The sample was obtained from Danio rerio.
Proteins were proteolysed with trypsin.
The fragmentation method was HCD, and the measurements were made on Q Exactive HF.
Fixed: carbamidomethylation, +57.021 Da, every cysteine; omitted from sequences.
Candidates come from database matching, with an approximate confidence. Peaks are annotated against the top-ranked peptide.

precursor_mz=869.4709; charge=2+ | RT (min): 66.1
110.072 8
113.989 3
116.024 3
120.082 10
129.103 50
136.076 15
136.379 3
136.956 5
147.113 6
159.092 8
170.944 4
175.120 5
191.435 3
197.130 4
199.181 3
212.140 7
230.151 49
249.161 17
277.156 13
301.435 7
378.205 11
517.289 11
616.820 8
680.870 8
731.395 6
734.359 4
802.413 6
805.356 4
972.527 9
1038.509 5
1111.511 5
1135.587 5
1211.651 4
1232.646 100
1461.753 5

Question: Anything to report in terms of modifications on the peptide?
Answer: Negative.

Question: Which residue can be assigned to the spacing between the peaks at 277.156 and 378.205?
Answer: Subtraction gives 101.049, which matches the residue mass of threonine (T) (101.048).

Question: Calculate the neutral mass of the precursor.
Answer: Multiplying (m/z − 1.00728) by 2 gives a neutral mass of 1736.927 Da.

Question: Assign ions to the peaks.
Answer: y1 at 175.120; y4 at 517.289; y6 at 731.395; y7 at 802.413; y9 at 972.527; y10 at 1135.587; y11 at 1232.646; y11^2+ at 616.820; y12^2+ at 680.870; b2 at 277.156; b3 at 378.205; a2 at 249.161; internal TK-18 at 212.140; internal TK at 230.151; immonium Y at 136.076; immonium W at 159.092

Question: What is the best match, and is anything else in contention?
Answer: YITKPYGIAVDWVGR - 99%

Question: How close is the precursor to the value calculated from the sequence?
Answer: Error +1.3 ppm vs. calculated m/z 869.4698.

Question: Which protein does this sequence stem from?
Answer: Low-density lipoprotein receptor-related protein 2 (lrp2b, A0A8M9Q8X3), residues 4131 to 4145.